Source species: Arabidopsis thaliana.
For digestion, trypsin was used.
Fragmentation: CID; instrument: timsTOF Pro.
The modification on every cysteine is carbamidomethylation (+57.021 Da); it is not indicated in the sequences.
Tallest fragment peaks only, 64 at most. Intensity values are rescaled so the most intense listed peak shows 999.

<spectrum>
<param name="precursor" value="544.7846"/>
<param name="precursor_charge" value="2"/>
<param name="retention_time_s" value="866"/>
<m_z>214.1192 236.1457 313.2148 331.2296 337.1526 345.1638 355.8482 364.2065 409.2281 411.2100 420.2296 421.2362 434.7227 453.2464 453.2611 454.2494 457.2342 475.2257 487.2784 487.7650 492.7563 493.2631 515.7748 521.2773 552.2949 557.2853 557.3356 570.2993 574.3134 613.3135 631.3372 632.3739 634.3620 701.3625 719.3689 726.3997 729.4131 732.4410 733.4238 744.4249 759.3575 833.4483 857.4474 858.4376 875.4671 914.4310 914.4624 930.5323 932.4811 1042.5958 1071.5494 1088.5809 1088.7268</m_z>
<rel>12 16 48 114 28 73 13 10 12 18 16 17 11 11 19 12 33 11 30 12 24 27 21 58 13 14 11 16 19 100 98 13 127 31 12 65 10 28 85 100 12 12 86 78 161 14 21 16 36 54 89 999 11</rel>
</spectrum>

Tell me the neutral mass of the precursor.
1087.555 Da, i.e. (m/z − 1.00728) × 2.

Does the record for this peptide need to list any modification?
No, none to report.

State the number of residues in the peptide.
It has 10 residues.

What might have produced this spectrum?
NVMIGGADRR (99%)

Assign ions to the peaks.
1088.5809 = precursor | 875.4671 = y8 | 331.2296 = y2 | 613.3135 = y6-H2O | 744.4249 = y7 | 631.3372 = y6 | 857.4474 = y8-H2O | 858.4376 = y8-NH3 | 345.1638 = b3 | 726.3997 = y7-H2O | 313.2148 = y2-H2O | 914.4624 = b9 | 574.3134 = y5 | 557.2853 = y5-NH3 | 487.7650 = y9^2 | 214.1192 = b2 | 364.2065 = y7-NH3^2